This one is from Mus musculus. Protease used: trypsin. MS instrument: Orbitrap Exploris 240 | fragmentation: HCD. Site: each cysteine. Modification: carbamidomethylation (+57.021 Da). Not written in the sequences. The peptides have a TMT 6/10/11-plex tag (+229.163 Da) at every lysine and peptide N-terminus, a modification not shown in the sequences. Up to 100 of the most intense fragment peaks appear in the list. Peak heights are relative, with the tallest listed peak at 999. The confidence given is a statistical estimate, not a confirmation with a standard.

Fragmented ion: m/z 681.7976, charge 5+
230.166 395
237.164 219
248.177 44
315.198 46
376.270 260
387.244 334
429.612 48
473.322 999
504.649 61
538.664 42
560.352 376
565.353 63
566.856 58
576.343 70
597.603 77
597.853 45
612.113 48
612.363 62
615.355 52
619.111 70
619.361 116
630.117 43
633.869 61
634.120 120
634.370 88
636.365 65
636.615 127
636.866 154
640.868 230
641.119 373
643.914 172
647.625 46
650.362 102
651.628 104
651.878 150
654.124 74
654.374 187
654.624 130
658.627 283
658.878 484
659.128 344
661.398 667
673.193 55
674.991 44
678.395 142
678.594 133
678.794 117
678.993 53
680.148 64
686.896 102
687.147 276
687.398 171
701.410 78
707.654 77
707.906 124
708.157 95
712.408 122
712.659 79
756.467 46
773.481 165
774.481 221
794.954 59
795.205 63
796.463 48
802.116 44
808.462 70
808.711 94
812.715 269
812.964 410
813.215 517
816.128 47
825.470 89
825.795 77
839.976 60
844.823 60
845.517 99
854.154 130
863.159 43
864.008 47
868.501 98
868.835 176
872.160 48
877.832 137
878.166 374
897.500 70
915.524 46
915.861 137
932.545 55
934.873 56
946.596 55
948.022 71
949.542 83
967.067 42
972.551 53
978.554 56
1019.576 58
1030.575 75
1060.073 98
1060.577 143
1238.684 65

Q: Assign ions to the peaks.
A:
* 376.27 = y1 +K
* 473.32 = y2 +P
* 237.16 = y2++
* 560.35 = y3 +S
* 661.40 = y4 +T
* 774.48 = y5 +I
* 845.52 = y6 +A
* 932.55 = y7 +S
* 1019.58 = y8 +S
* 796.46 = y11++ +TKN
* 839.98 = y12++ +S
* 1060.07 = y16++
* 878.17 = y19+++ +GVK
* 773.48 = b3 +KAD
* 387.24 = b3++
* 643.91 = b6++ +GVK
* 429.61 = b6+++
* 756.47 = b8++ +PQ
* 504.65 = b8+++
* 864.01 = b10++ +TN
* 576.34 = b10+++
* 854.15 = b16+++
* 877.83 = b17+++ +A
* 915.52 = b18+++ +I
* 949.54 = b12-NH3++
* 678.40 = p-NH3^5
* 230.17 = whole tag
* 678.59 = p-NH3^5 isotope
* 678.79 = p-NH3^5 2nd isotope
* 678.99 = p-NH3^5 3rd isotope
* 915.86 = b18+++ isotope
* 1060.58 = y16++ isotope

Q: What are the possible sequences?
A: KADGVKPQTNSTKNSSAITSPK (99%)

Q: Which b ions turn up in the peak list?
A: b3, b6, b8, b10, b16, b17 and b18.

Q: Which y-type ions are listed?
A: y1, y2, y3, y4, y5, y6, y7, y8, y11, y12, y16 and y19.